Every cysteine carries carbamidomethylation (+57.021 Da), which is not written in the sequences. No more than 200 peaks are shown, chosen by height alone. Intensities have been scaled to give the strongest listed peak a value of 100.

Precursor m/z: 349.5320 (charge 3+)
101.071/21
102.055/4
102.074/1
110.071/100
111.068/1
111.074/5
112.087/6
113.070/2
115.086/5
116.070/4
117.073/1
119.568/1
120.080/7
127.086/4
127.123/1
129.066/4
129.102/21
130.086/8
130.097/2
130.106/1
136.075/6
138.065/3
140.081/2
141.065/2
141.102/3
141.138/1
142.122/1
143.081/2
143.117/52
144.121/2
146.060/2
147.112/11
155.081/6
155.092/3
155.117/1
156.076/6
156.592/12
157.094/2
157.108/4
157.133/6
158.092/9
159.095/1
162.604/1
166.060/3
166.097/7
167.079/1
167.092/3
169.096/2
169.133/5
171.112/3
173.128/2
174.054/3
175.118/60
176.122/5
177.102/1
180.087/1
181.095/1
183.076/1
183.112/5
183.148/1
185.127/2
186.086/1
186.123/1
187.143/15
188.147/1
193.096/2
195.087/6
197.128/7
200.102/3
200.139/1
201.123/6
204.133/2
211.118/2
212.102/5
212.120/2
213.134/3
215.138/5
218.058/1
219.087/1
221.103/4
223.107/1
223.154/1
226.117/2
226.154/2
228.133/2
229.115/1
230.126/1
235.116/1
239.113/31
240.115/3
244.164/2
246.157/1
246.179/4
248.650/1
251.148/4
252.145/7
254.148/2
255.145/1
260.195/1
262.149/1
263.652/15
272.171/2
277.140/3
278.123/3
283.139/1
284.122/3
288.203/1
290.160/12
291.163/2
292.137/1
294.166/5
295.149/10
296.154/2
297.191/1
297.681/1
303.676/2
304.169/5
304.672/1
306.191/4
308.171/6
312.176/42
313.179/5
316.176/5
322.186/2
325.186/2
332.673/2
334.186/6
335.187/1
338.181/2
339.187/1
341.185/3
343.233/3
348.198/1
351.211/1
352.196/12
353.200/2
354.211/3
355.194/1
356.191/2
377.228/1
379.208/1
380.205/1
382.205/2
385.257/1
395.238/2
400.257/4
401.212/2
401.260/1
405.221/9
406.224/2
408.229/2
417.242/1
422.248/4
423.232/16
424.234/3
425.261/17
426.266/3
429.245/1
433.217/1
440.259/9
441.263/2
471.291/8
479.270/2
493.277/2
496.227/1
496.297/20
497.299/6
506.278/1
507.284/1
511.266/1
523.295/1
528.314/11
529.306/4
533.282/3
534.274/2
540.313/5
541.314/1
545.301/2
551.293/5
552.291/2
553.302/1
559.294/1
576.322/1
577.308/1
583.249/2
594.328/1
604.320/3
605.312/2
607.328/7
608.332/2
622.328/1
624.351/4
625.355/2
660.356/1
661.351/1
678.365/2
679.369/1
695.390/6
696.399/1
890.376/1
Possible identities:
- HTLAQAIHR (0.99)
Mods: none; Molecular formula: C45H75N17O12; Theoretical neutral mass: 1045.5781 Da; Precursor mass error: -3.8 ppm; Cleavages seen: 7 of 8; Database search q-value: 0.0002
Marked peaks: 175.118 y1 | 312.176 y2 | 156.592 y2(2+) | 425.261 y3 | 213.134 y3(2+) | 496.297 y4 | 248.650 y4(2+) | 624.351 y5 | 695.390 y6 | 239.113 b2 | 352.196 b3 | 423.232 b4 | 551.293 b5 | 622.328 b6 | 157.108 y1-H2O | 158.092 y1-NH3 | 294.166 y2-H2O | 295.149 y2-NH3 | 479.270 y4-NH3 | 607.328 y5-NH3 | 304.169 y5-NH3(2+) | 678.365 y6-NH3 | 221.103 b2-H2O | 334.186 b3-H2O | 405.221 b4-H2O | 533.282 b5-H2O | 604.320 b6-H2O | 211.118 a2 | 395.238 a4 | 523.295 a5 | 157.133 internal LA-CO | 185.127 internal LA | 187.143 internal TL-CO | 197.128 internal TL-H2O | 200.102 internal AQ | 215.138 internal TL | 223.154 internal IH-CO | 251.148 internal IH | 322.186 internal AIH | 101.071 Imm-Q | 110.071 Imm-H | 112.087 Imm-R-NH3 | 102.074 Imm-Q isotope | 111.074 Imm-H isotope | 157.094 y2(2+) isotope | 159.095 y1-NH3 isotope | 176.122 y1 isotope | 188.147 internal TL-CO isotope | 240.115 b2 isotope | 296.154 y2-NH3 isotope | 304.672 y5-NH3(2+) isotope | 313.179 y2 isotope | 335.187 b3-H2O isotope | 353.200 b3 isotope | 406.224 b4-H2O isotope | 424.234 b4 isotope | 426.266 y3 isotope | 497.299 y4 isotope | 552.291 b5 isotope | 608.332 y5-NH3 isotope | 625.355 y5 isotope | 679.369 y6-NH3 isotope | 696.399 y6 isotope

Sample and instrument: Digestion of the proteins employed trypsin. Fragmentation by HCD; spectra measured on Q Exactive HF.